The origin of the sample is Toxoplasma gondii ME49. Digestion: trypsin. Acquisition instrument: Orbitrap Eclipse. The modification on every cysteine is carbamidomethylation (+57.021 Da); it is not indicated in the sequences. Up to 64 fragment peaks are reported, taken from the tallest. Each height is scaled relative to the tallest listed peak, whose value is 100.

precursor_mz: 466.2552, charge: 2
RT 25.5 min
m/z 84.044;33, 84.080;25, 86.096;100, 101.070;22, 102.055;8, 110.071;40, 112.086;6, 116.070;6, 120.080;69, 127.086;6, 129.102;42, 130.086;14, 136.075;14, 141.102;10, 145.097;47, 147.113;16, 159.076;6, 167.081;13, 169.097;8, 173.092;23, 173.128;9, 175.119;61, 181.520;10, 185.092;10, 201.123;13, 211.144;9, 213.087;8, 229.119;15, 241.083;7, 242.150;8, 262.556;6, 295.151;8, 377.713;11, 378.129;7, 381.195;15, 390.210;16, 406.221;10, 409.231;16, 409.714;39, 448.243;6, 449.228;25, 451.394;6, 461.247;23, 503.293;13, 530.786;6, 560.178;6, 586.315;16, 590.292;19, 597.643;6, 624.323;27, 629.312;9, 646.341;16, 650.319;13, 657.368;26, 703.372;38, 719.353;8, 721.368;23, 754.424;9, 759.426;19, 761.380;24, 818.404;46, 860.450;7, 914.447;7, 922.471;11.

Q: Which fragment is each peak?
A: 175.12 = y(1), 390.21 = y(4), 503.29 = y(5), 650.32 = y(6), 721.37 = y(7), 409.71 = y(8)^2, 211.14 = b(2), 657.37 = y(7)-CH4SO, 754.42 = y(8)-CH4SO, 377.71 = y(8)-CH4SO^2, 86.10 = immonium L/I, 112.09 = immonium R-NH3

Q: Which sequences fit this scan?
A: LPAM(ox)LSGAR
Estimated confidence: 99%

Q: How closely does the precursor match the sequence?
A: Calc. m/z 466.2551, error +0.2 ppm.

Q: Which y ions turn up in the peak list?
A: y1, y4, y5, y6, y7 and y8.

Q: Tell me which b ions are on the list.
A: b2.